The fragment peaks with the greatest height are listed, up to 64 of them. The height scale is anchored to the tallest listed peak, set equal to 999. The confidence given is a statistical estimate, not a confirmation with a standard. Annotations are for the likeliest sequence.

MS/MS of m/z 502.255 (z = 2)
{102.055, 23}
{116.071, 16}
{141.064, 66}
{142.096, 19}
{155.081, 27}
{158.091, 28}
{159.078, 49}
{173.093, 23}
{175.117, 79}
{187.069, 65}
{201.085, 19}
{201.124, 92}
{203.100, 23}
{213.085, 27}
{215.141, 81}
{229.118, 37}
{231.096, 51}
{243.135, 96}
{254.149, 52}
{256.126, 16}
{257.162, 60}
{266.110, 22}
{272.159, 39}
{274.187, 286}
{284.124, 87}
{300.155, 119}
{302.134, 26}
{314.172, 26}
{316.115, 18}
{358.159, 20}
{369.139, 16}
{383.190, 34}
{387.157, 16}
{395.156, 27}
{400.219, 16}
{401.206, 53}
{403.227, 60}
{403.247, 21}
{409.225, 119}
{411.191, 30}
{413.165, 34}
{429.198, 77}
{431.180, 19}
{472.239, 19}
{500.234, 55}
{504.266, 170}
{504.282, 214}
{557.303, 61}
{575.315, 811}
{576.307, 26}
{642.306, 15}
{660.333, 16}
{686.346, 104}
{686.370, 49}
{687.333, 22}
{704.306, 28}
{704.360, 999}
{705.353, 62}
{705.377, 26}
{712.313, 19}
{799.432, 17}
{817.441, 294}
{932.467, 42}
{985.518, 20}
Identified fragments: 175.117 [y1] | 274.187 [y2] | 403.227 [y3] | 504.282 [y4] | 575.315 [y5] | 704.360 [y6] | 817.441 [y7] | 409.225 [y7^2+] | 932.467 [y8] | 187.069 [b2] | 300.155 [b3] | 429.198 [b4] | 500.234 [b5] | 158.091 [y1-NH3] | 257.162 [y2-NH3] | 557.303 [y5-H2O] | 686.346 [y6-H2O] | 687.333 [y6-NH3] | 799.432 [y7-H2O] | 400.219 [y7-H2O^2+] | 411.191 [b4-H2O] | 712.313 [b7-H2O] | 159.078 [a2] | 272.159 [a3] | 401.206 [a4] | 472.239 [a5] | 155.081 [internal AT-H2O] | 173.093 [internal AT] | 201.085 [internal EA] | 201.124 [internal DI-CO] | 213.085 [internal TE-H2O] | 215.141 [internal IE-CO] | 229.118 [internal DI] | 231.096 [internal TE] | 243.135 [internal IE] | 284.124 [internal EAT-H2O] | 302.134 [internal EAT] | 314.172 [internal IEA] | 358.159 [internal DIE] | 431.180 [internal EATE] | 102.055 [imm. E]
Match: ADIEATEVR
Chance of being right: 99%
PTMs: none
Formula: C41H70N12O17
Explained intensity: 85%
Backbone bonds with an ion: 8 of 8
Measured neutral mass: 1002.495 Da

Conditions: The sample: organism: Mycobacterium bovis BCG; medium: Sauton medium; extract: SDS-PAGE gel band, in-gel trypsin digest. Peptides were produced with trypsin as the protease. Instrument = TripleTOF 5600.